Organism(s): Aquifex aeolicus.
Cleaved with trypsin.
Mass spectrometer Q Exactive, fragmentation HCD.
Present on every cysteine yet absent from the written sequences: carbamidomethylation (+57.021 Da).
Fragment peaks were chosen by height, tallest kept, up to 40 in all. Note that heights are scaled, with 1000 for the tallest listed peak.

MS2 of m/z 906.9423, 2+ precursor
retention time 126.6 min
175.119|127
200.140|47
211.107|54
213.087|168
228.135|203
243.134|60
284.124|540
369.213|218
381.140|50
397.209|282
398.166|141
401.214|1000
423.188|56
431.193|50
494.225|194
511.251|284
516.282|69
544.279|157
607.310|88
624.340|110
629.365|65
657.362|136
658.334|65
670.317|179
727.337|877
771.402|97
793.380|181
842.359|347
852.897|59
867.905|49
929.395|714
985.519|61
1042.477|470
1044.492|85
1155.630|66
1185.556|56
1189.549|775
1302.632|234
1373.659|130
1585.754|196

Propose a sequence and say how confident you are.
{"INPDAIFLSN[+0.9840]GPGDPER": 0.99}

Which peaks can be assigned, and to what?
y1 175.119, a2 200.140, b2-NH3 211.107, int(PD) 213.087, b2 228.135, int(PDA) 284.124, int(PDAI) 397.209, int(NPDA) 398.166, y3 401.214, b4-NH3 423.188, b5-NH3 494.225, b5 511.251, int(PDAIF) 544.279, b6-NH3 607.310, b6 624.340, int(PDAIFL) 657.362, y6 670.317, y7 727.337, b7 771.402, y15(2+) 793.380, y8 842.359, y9 929.395, y10 1042.477, y11 1189.549, y12 1302.632, y13 1373.659, y15 1585.754

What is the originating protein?
Carbamoyl phosphate synthase small chain (carA, O66727), residues 227 to 243.

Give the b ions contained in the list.
b2, b5, b6 and b7.